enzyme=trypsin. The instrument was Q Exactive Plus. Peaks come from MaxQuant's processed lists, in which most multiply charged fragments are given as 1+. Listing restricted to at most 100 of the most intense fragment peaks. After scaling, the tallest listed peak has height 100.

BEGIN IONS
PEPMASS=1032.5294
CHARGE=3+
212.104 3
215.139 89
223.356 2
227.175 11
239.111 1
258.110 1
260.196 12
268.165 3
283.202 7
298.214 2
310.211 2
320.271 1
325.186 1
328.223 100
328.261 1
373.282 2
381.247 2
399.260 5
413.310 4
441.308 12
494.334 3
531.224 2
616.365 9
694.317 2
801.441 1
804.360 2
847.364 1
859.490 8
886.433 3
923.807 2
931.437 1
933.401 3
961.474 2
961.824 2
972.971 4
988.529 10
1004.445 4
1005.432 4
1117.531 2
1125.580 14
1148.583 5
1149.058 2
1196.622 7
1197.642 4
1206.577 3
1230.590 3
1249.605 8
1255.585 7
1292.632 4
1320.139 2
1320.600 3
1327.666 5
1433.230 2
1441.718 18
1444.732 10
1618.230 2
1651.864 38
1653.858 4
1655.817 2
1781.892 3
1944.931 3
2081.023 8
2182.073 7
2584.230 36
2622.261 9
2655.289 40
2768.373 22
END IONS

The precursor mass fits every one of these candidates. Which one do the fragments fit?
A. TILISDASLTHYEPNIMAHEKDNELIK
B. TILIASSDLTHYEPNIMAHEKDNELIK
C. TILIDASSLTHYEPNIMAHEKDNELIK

TILIASSDLTHYEPNIMAHEKDNELIK, choice B.

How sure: 99%
Fragment ions: 328.223 b3, 215.139 b2, 2655.289 y23, 1651.864 y14, 2584.230 y22, 2768.373 y24, 1125.580 y9, 441.308 b4, 260.196 y2, 227.175 internal IL, 988.529 y8, 1444.732 b13, 616.365 y5, 859.490 y7, 2081.023 y17, 1196.622 y10, 2182.073 y18, 1327.666 y11, 1292.632 y22++, 413.310 a4, 494.334 b5-H2O, 212.104 internal PN, 373.282 y3, 531.224 internal THYE, 1655.817 b15, 298.214 internal LIA, 310.211 b3-H2O, 325.186 internal PNI, 801.441 b8